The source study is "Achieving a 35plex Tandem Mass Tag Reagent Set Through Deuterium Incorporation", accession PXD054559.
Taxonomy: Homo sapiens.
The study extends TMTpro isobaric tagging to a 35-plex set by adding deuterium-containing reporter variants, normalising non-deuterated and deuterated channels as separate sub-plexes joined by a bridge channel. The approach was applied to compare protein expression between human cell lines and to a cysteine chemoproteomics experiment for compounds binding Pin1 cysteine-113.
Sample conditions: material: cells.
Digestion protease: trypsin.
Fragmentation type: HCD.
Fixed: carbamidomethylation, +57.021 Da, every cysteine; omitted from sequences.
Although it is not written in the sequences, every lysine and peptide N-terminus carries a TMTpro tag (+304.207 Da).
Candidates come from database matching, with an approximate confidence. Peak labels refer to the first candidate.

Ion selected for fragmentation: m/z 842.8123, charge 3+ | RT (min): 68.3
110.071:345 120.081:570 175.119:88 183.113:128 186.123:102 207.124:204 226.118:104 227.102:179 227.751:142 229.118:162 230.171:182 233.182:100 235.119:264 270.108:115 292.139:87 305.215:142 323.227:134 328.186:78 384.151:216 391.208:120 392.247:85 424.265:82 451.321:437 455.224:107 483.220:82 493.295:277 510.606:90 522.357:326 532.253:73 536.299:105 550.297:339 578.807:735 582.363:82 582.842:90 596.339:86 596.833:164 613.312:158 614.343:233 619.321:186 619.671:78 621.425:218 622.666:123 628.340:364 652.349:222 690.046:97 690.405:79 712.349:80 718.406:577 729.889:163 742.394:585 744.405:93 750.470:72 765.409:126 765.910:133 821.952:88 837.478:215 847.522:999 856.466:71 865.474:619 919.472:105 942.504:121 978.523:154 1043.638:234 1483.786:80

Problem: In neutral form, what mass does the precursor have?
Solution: M = (m/z − 1.00728) × 3 = 2525.415 Da.

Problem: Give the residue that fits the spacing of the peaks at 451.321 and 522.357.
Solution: Delta = 71.036; match: alanine (A) (residue mass 71.037).

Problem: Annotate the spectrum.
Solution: 847.522 is y5; 578.807 is b8²⁺; 865.474 is b5; 742.394 is b11²⁺; 718.406 is b4; 120.081 is F immonium; 451.321 is y1; 628.340 is b9²⁺; 110.071 is H immonium; 550.297 is b7²⁺; 522.357 is y2; 493.295 is b2; 235.119 is internal PH; 1043.638 is y7; 621.425 is y3; 837.478 is a5; 207.124 is internal PH-CO; 619.321 is internal PHGVID; 227.102 is internal PE; 229.118 is internal ID; 305.215 is tag ion; 391.208 is internal PHGV; 226.118 is internal PQ; 292.139 is internal PHG; 392.247 is b1; 424.265 is y5²⁺; 1483.786 is b11; 328.186 is internal VID; 750.470 is y4

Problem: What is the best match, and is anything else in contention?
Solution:
  STPQFPHGVIDPVPEVAK | 99%

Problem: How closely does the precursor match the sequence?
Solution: By calculation the m/z is 842.8119, which means an error of +0.5 ppm.

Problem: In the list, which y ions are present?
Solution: y1, y2, y3, y4, y5 and y7.

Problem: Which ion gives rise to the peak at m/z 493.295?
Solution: That peak, m/z 493.295, is b2: the first 2 residues (ST), charge 1+.

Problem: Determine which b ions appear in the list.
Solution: b1, b2, b4, b5, b7, b8, b9 and b11.